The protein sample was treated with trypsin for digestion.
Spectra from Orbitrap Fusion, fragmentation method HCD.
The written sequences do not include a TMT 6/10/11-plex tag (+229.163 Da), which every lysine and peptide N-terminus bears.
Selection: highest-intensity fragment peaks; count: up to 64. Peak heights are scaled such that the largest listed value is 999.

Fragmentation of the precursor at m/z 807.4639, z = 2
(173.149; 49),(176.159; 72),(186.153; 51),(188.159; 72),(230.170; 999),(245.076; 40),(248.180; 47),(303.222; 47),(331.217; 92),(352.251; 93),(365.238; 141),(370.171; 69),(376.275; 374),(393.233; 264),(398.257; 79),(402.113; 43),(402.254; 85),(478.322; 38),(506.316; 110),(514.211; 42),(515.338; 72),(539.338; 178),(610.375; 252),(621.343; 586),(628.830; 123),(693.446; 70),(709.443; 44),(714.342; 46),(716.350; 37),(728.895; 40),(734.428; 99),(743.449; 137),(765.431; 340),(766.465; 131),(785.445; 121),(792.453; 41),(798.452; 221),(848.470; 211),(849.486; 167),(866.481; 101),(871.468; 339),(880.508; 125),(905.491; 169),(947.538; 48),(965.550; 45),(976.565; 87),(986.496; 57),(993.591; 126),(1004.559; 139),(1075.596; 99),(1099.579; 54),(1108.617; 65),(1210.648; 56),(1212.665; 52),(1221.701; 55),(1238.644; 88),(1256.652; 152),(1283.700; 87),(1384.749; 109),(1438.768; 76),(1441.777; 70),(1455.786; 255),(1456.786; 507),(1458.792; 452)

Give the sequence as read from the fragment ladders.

The precursor m/z of 807.4639 at charge 2+ translates to a neutral mass of 1612.913 Da.

y series, C-terminal residue first, counted from water plus a proton (19.018):
y1 376.275: +357.257 = K(+229.16)
y2 539.338: +163.063 = Y
y3 610.375: +71.037 = A
y4 709.443: +99.068 = V
y5 766.465: +57.022 = G
y6 880.508: +114.043 = N
y7 993.591: +113.083 = L/I
y8 1108.617: +115.026 = D
y9 1221.701: +113.084 = L/I
Going from the last y ion to the whole peptide (MH+): 392.22 = Y with the terminal +229.16

b ions, from the N-terminus, starting at a proton (1.007):
b1 393.233: +392.226 = Y with the terminal +229.16
b2 506.316: +113.083 = L/I
b3 621.343: +115.027 = D
b4 734.428: +113.085 = L/I
b5 848.470: +114.042 = N
b6 905.491: +57.021 = G
b7 1004.559: +99.068 = V
b8 1075.596: +71.037 = A
MH+ less water exceeds the last b ion by 520.31, corresponding to a gap that may be K(+229.16) + Y (this step gives no order)

The peptide comes out as YLDINGVAYK, calculated mass 1612.923 Da. The ladders do not distinguish L from I.

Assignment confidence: very strong
Identified fragments: [(230.170, "tag ion"), (365.238, "a1+"), (376.275, "y1+"), (393.233, "b1+"), (478.322, "a2+"), (506.316, "b2+"), (539.338, "y2+"), (610.375, "y3+"), (621.343, "b3+"), (709.443, "y4+"), (734.428, "b4+"), (766.465, "y5+"), (848.470, "b5+"), (880.508, "y6+"), (905.491, "b6+"), (976.565, "y7-NH3+"), (993.591, "y7+"), (1004.559, "b7+"), (1075.596, "b8+"), (1108.617, "y8+"), (1221.701, "y9+")]